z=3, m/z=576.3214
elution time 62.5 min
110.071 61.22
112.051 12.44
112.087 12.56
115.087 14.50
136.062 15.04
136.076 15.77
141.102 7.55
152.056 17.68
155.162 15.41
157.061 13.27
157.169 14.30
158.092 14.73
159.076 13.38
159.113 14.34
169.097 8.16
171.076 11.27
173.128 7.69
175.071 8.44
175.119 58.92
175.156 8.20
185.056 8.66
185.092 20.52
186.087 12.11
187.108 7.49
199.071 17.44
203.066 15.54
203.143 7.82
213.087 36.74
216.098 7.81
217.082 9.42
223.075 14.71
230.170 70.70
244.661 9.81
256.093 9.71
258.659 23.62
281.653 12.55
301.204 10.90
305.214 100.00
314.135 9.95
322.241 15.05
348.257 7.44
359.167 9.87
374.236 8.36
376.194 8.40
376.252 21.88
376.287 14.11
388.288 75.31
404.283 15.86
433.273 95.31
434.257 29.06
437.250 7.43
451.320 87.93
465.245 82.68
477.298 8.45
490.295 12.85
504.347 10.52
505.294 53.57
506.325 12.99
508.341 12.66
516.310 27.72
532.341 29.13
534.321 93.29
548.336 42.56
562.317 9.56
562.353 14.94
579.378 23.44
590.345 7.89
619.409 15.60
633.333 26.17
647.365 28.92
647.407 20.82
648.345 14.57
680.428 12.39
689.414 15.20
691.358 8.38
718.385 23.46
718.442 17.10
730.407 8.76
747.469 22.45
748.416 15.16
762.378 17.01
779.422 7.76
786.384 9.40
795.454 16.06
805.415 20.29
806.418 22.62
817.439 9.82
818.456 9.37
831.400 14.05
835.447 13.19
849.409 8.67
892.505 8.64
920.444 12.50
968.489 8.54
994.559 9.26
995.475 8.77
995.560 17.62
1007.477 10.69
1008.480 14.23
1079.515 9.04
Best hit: (+304.21)-AGVDTSPDTQK(+304.21)
Est. probability: 0.99
Next best: none
PTMs: a TMTpro tag on the N-terminus and a TMTpro tag on K11 | Chemical formula: C61[13C]14H125N15[15N]4O26 | Intensity explained: 24% | Bond coverage: 10 of 10 | Protein match: Thioredoxin reductase 2, mitochondrial (TXNRD2, Q9NNW7) | Location: 330-340 | Organism: Homo sapiens | Measured neutral mass: 1725.942 Da | Order not fixed by the main ion series: none
Explained peaks: 451.320 -> y1, 579.378 -> y2, 680.428 -> y3, 795.454 -> y4, 892.505 -> y5, 376.252 -> b1, 433.273 -> b2, 532.341 -> b3, 647.365 -> b4, 748.416 -> b5, 835.447 -> b6, 562.353 -> y2-NH3, 730.407 -> b5-H2O, 817.439 -> b6-H2O, 348.257 -> a1, 504.347 -> a3, 305.214 -> cleaved tag

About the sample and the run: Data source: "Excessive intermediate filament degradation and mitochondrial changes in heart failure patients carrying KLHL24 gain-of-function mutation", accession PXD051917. Sample organism: Homo sapiens. Proteins were digested with trypsin. Setup: Orbitrap Exploris 480, HCD.